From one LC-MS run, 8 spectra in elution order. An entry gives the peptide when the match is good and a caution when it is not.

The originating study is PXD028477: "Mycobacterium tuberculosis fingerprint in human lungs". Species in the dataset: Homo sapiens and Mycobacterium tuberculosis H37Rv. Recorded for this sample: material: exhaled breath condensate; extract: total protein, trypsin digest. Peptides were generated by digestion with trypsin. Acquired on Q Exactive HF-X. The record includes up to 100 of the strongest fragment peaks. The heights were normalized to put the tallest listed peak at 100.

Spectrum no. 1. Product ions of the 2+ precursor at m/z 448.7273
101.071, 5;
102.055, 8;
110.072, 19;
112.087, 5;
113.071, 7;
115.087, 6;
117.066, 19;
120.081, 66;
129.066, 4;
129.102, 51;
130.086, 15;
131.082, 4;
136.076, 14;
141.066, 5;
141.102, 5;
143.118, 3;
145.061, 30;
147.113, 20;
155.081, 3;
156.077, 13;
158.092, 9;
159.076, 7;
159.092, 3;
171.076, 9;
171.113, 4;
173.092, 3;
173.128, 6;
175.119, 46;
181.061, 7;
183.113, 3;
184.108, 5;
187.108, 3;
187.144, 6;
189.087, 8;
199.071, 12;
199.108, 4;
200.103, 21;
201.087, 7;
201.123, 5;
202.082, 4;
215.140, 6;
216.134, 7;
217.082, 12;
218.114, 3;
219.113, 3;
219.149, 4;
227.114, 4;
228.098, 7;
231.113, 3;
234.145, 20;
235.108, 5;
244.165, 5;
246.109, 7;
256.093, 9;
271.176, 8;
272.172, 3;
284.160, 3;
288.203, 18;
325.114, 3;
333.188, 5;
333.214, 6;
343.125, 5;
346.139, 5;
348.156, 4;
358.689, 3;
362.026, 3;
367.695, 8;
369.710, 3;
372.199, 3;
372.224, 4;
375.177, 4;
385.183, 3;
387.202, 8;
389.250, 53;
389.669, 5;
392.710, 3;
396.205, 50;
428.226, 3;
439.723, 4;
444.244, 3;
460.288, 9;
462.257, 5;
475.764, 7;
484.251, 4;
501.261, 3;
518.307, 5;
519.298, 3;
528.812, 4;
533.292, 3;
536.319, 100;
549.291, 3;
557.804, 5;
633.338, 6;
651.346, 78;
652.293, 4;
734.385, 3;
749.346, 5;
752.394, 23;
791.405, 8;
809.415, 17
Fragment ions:
175.119	y1
288.203	y2
389.250	y3
536.319	y4
651.346	y5
752.394	y6
809.415	y7
145.061	b2
246.109	b3
158.092	y1-NH3
271.176	y2-NH3
372.224	y3-NH3
518.307	y4-H2O
519.298	y4-NH3
633.338	y5-H2O
734.385	y6-H2O
367.695	y6-H2O++
791.405	y7-H2O
396.205	y7-H2O++
228.098	b3-H2O
343.125	b4-H2O
117.066	a2
218.114	a3
439.723	prec-H2O++
131.082	internal-GT-CO
141.066	internal-GT-H2O
159.076	internal-GT
187.144	internal-TL-CO
189.087	internal-TD-CO
199.071	internal-TD-H2O
215.140	internal-TL
217.082	internal-TD
112.087	R-NH3 immonium
120.081	F immonium
Match: SGTDFTLR
Conf.: very strong
Formula: C38H61N11O14 | Precursor mass error: +0.1 ppm

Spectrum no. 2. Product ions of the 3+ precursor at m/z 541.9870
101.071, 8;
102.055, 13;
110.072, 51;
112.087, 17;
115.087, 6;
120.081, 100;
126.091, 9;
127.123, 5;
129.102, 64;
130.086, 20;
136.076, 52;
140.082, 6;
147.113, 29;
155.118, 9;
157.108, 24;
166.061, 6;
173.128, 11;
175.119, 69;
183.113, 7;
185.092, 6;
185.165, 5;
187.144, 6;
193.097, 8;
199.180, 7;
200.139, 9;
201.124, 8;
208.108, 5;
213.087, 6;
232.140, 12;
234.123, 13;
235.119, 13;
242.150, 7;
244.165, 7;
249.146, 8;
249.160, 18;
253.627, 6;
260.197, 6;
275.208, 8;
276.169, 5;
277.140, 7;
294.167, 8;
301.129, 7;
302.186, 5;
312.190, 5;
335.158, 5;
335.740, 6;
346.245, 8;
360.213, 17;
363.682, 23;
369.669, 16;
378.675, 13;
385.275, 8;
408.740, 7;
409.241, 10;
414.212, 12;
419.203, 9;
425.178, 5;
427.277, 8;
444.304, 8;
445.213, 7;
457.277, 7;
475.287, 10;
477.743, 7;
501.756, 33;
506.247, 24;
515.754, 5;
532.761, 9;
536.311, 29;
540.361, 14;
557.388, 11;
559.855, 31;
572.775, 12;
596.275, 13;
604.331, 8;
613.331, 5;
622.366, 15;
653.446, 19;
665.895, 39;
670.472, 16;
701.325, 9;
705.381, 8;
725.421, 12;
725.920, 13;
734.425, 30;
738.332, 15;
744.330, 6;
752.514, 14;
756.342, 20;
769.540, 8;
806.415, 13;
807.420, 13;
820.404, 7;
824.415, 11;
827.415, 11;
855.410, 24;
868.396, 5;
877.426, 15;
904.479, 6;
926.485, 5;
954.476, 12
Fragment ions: none
Match: no confident match

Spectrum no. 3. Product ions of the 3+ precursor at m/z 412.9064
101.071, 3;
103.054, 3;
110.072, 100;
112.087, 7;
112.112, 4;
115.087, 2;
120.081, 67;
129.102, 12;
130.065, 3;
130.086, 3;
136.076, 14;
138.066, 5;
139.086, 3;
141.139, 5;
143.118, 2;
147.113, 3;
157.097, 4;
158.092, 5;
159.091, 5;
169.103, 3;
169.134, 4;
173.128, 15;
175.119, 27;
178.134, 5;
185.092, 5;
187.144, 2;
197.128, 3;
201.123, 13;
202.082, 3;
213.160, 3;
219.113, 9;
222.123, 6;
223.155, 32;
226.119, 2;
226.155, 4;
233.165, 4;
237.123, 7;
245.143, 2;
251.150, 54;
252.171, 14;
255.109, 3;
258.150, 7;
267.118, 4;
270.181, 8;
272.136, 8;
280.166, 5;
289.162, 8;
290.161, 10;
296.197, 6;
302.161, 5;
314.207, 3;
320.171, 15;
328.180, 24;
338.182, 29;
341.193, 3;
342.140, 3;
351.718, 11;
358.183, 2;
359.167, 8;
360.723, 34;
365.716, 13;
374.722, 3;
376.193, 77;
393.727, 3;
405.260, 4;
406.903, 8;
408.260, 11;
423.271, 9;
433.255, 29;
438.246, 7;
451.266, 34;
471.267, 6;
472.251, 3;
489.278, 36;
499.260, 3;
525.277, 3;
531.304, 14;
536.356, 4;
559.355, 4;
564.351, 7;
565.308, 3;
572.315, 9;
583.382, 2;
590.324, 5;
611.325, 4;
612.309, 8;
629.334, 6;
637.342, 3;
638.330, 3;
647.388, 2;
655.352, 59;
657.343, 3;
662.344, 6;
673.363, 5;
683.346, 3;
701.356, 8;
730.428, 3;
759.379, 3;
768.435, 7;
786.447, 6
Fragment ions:
175.119	y1
289.162	y2
376.193	y3
489.278	y4
245.143	y4++
590.324	y5
673.363	y6
786.447	y7
393.727	y7++
251.150	b2
338.182	b3
451.266	b4
564.351	b5
647.388	b6
374.722	b7++
158.092	y1-NH3
272.136	y2-NH3
358.183	y3-H2O
359.167	y3-NH3
471.267	y4-H2O
472.251	y4-NH3
572.315	y5-H2O
655.352	y6-H2O
328.180	y6-H2O++
768.435	y7-H2O
320.171	b3-H2O
433.255	b4-H2O
730.428	b7-H2O
365.716	b7-H2O++
223.155	a2
423.271	a4
536.356	a5
406.903	prec-H2O+++
157.097	internal-T(-18.01)T-CO
169.134	internal-LT(-18.01)-CO
173.128	internal-LS-CO
185.092	internal-T(-18.01)T
197.128	internal-LT(-18.01)
201.123	internal-LS
202.082	internal-SN
296.197	internal-LSL-H2O
314.207	internal-LSL
110.072	H immonium
112.087	R-NH3 immonium
Match: HLSLLT(-18.01)TLSNR
Conf.: moderate
Competing matches: HLSLLTT(-18.01)LSNR (very weak)
Taxon: Homo sapiens

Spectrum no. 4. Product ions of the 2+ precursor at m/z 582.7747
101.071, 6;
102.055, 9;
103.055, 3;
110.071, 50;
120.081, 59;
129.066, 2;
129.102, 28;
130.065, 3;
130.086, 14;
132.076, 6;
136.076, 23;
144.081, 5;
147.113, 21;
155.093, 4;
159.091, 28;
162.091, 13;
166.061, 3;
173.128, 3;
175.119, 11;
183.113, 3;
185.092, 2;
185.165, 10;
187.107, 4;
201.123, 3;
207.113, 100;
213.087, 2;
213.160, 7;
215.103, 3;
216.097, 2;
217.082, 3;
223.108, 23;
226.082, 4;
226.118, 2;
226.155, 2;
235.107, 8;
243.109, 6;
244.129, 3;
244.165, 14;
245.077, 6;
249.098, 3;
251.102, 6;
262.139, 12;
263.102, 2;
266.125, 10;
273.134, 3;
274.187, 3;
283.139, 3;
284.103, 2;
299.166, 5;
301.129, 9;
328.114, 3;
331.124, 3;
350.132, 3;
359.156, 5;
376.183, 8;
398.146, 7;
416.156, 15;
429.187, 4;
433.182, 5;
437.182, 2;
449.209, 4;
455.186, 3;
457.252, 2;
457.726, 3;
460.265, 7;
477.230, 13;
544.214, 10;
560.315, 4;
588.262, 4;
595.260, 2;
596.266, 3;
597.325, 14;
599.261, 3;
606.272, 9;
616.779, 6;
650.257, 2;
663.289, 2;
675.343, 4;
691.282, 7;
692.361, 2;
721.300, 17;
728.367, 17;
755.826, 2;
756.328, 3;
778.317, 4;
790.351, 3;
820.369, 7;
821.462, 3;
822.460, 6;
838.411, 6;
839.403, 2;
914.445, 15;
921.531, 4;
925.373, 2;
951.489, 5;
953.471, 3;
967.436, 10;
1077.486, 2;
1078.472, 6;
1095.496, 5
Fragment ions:
175.119	y1
274.187	y2
460.265	y3
597.325	y4
299.166	y4++
728.367	y5
914.445	y6
457.726	y6++
251.102	b2
437.182	b3
449.209	y6-NH3++
223.108	a2
455.186	internal-WMH
110.071	H immonium
136.076	Y immonium
159.091	W immonium
Match: SYWMHWVR
Conf.: strong
Formula: C56H73N15O11S | Precursor mass error: +1.2 ppm | Taxon: Homo sapiens

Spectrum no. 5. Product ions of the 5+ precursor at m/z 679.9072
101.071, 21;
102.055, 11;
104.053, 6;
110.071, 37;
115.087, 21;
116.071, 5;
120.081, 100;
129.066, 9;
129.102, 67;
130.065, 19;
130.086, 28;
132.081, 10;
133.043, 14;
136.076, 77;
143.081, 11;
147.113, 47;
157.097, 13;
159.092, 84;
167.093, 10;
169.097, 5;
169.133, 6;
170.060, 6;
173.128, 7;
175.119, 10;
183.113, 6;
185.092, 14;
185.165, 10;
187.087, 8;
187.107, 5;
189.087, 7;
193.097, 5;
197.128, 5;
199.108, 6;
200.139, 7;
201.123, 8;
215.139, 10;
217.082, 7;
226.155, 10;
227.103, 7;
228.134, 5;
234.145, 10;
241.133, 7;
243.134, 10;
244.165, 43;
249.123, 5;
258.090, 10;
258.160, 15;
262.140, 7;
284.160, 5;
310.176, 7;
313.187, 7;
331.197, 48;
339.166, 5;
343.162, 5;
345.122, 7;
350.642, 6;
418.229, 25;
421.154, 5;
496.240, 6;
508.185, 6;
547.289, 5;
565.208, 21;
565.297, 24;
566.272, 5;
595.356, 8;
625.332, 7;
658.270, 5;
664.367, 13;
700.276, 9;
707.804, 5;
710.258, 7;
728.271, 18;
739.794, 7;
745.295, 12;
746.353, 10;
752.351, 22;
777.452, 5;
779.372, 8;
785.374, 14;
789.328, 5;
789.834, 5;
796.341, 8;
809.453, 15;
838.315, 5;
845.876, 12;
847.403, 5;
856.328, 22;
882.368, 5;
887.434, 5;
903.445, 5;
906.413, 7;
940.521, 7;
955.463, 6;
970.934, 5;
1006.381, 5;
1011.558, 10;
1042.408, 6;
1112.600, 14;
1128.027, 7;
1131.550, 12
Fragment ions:
147.113	y1
234.145	y2
331.197	y3
418.229	y4
565.297	y5
664.367	y6
777.452	y7
940.521	y8
1011.558	y9
1112.600	y10
625.332	y11++
955.463	y16++
1128.027	y19++
752.351	y19+++
785.374	y20+++
847.403	y21+++
185.092	b2
345.122	b3
508.185	b4
565.208	b5
728.271	b6
856.328	b7
1042.408	b8
129.102	y1-H2O
130.086	y1-NH3
313.187	y3-H2O
547.289	y5-H2O
710.258	b6-H2O
838.315	b7-H2O
157.097	a2
700.276	a6
169.097	internal-VS-H2O
187.107	internal-VS
189.087	internal-SE-CO
217.082	internal-SE
258.090	internal-PC(+57.02)
421.154	internal-PC(+57.02)Y
101.071	Q immonium
102.055	E immonium
110.071	H immonium
120.081	F immonium
133.043	C(cam) immonium
136.076	Y immonium
159.092	W immonium
Match: SPC(+57.02)YGYQWVSEEHEEAH(+57.02)HTAYLVFSPSK
Conf.: very weak
Competing matches: SPC(+57.02)YGYQWVSEEH(+57.02)EEAHHTAYLVFSPSK (very weak); SPC(+57.02)YGYQWVSEEHEE(+57.02)AHHTAYLVFSPSK (very weak); SPC(+57.02)YGYQWVSEEHE(+57.02)EAHHTAYLVFSPSK (very weak)

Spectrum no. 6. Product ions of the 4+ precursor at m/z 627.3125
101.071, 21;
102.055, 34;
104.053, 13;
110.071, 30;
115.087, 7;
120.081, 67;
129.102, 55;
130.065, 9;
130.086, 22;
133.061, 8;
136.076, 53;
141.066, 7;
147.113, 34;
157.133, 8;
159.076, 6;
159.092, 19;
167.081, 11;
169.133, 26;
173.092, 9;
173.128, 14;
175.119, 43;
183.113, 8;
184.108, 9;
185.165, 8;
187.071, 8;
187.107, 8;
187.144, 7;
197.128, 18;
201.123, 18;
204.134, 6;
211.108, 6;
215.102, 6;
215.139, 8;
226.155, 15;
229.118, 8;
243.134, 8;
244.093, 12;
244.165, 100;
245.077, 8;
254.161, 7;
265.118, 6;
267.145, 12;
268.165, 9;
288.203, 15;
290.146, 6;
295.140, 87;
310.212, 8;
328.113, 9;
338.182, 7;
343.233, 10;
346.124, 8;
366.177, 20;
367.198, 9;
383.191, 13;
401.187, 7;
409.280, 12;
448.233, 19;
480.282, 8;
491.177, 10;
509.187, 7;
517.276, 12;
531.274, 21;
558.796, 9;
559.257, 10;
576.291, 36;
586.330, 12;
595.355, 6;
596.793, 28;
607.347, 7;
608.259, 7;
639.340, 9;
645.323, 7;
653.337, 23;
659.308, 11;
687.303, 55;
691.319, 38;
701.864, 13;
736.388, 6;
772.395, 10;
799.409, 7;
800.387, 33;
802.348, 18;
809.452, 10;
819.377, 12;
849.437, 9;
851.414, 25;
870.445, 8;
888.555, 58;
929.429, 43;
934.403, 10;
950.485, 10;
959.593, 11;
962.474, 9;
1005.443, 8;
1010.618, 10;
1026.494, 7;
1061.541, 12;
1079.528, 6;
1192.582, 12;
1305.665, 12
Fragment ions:
175.119	y1
288.203	y2
448.233	y3
576.291	y4
691.319	y5
819.377	y6
934.403	y7
1005.443	y8
799.409	b6
962.474	b7
1061.541	b8
531.274	b8++
1192.582	b9
596.793	b9++
1305.665	b10
653.337	b10++
701.864	b11++
802.348	y6-NH3
401.187	y6-H2O++
268.165	internal-PVA
310.212	internal-LPV
366.177	internal-DHL
383.191	internal-PVAD
101.071	Q immonium
104.053	M immonium
110.071	H immonium
120.081	F immonium
136.076	Y immonium
Match: FTDHLK(+57.02)YVMLPVADQDQC(+57.02)IR
Conf.: weak
Competing matches: FTDH(+57.02)LKYVMLPVADQDQC(+57.02)IR (very weak); (+57.02)-FTDHLKYVMLPVADQDQC(+57.02)IR (very weak)

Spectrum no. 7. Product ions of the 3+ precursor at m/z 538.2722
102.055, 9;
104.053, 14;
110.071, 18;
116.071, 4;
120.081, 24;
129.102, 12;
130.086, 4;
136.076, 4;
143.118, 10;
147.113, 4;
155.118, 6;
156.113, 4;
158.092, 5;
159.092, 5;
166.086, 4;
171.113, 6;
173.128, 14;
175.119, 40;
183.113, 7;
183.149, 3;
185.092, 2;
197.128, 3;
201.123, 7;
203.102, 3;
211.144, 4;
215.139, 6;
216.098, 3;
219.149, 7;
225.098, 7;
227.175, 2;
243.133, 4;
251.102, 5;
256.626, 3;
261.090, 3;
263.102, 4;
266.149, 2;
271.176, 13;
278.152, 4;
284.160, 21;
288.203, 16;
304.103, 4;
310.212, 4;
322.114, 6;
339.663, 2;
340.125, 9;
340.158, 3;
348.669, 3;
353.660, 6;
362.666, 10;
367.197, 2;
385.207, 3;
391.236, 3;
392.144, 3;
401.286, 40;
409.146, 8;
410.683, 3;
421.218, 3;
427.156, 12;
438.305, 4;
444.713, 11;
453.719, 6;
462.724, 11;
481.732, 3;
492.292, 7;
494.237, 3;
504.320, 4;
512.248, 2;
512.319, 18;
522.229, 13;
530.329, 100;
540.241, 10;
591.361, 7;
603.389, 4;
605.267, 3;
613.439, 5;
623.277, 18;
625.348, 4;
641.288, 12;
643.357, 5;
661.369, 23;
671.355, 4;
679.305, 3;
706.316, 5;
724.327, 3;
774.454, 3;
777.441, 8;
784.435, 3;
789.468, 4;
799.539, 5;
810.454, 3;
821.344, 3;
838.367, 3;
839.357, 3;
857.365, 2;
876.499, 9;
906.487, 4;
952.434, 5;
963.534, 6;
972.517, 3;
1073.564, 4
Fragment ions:
175.119	y1
288.203	y2
401.286	y3
530.329	y4
661.369	y5
774.454	y6
972.517	y8
1073.564	y9
340.125	b3
427.156	b4
540.241	b5
641.288	b6
839.357	b8
952.434	b9
158.092	y1-NH3
271.176	y2-NH3
512.319	y4-H2O
643.357	y5-H2O
322.114	b3-H2O
409.146	b4-H2O
522.229	b5-H2O
623.277	b6-H2O
724.327	b7-H2O
362.666	b7-H2O++
821.344	b8-H2O
512.248	a5
173.128	internal-SL-CO
183.113	internal-SL-H2O
185.092	internal-TT-H2O
197.128	internal-LT-H2O
201.123	internal-SL
203.102	internal-TT
215.139	internal-LT
225.098	internal-SH
227.175	internal-IL
243.133	internal-EI
261.090	internal-ME
102.055	E immonium
104.053	M immonium
110.071	H immonium
Match: DSHSLTTN(-17.03)IMEILR
Conf.: moderate

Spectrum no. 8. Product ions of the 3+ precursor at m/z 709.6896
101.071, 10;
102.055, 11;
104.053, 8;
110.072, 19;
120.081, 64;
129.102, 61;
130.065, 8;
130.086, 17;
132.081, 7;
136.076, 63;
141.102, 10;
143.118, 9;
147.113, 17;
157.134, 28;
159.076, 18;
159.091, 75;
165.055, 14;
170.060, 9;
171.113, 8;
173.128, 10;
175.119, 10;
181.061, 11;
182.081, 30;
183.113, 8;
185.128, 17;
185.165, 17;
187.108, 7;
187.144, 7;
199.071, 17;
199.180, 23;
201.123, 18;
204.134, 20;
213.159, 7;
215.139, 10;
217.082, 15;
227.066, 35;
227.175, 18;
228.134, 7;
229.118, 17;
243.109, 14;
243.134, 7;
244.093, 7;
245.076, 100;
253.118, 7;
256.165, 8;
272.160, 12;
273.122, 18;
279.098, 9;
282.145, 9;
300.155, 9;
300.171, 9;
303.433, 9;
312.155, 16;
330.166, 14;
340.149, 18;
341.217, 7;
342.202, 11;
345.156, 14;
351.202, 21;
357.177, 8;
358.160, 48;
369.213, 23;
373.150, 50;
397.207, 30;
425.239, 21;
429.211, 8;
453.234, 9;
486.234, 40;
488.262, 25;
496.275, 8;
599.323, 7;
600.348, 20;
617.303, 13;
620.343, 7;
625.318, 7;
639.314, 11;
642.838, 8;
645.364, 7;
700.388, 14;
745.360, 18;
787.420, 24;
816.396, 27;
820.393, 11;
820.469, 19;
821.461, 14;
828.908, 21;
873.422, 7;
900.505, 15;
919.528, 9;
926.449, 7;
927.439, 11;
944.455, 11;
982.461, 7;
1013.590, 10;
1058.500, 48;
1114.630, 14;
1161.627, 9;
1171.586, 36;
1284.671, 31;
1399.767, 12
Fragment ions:
147.113	y1
204.134	y2
351.202	y3
488.262	y4
617.303	y5
745.360	y6
816.396	y7
944.455	y8
1058.500	y9
1171.586	y10
1284.671	y11
642.838	y11++
828.908	y13++
245.076	b2
358.160	b3
129.102	y1-H2O
130.086	y1-NH3
187.108	y2-NH3
926.449	y8-H2O
927.439	y8-NH3
820.393	y13-NH3++
227.066	b2-H2O
340.149	b3-H2O
453.234	b4-H2O
639.314	b5-H2O
982.461	b16-NH3++
102.055	a1
217.082	a2
330.166	a3
199.180	internal-LI-CO
201.123	internal-DL-CO
227.175	internal-LI
228.134	internal-LN
229.118	internal-DL
243.109	internal-NQ
272.160	internal-E(+57.02)L-CO
282.145	internal-E(+57.02)L-H2O
300.155	internal-E(+57.02)L
300.171	internal-IW
341.217	internal-LLN
342.202	internal-DLI
345.156	internal-WE(+57.02)-CO
373.150	internal-WE(+57.02)
486.234	internal-IWE(+57.02)
101.071	Q immonium
110.072	H immonium
120.081	F immonium
159.091	W immonium
Match: EDLIWE(+57.02)LLNQAQEHFGK
Conf.: moderate